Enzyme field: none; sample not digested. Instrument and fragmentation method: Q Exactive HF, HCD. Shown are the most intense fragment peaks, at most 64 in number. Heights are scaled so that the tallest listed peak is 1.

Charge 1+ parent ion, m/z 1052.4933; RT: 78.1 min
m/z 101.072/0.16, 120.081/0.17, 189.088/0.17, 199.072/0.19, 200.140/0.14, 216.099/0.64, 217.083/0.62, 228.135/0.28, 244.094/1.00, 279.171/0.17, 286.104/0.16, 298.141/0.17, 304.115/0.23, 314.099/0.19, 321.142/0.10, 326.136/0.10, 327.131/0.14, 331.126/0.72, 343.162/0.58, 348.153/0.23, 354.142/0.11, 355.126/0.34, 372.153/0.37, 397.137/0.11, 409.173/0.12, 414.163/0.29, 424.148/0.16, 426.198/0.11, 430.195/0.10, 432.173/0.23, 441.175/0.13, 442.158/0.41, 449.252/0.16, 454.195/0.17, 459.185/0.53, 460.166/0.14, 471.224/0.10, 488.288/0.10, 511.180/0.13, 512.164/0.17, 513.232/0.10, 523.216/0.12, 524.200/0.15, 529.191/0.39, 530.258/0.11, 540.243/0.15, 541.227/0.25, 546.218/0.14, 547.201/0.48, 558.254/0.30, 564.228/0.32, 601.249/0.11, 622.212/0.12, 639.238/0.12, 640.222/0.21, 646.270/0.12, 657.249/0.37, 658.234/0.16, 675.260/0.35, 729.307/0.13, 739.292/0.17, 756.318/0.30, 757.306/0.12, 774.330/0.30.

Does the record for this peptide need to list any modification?
Negative.

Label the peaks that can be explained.
Imm-Q 101.072, Imm-F 120.081, a2 189.088, b2 217.083, y2 279.171, b3 304.115, internal-SQD 331.126, internal-DQV 343.162, internal-QDQ 372.153, b4-18 414.163, b4 432.173, internal-SQDQ 459.185, internal-ESQD 460.166, internal-QDQV 471.224, y4-18 488.288, b5-18 529.191, b5 547.201, b6-18 657.249, b6-17 658.234, b6 675.260, b7-18 756.318, b7-17 757.306, b7 774.330

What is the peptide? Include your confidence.
#1 SESQDQVFL, 0.99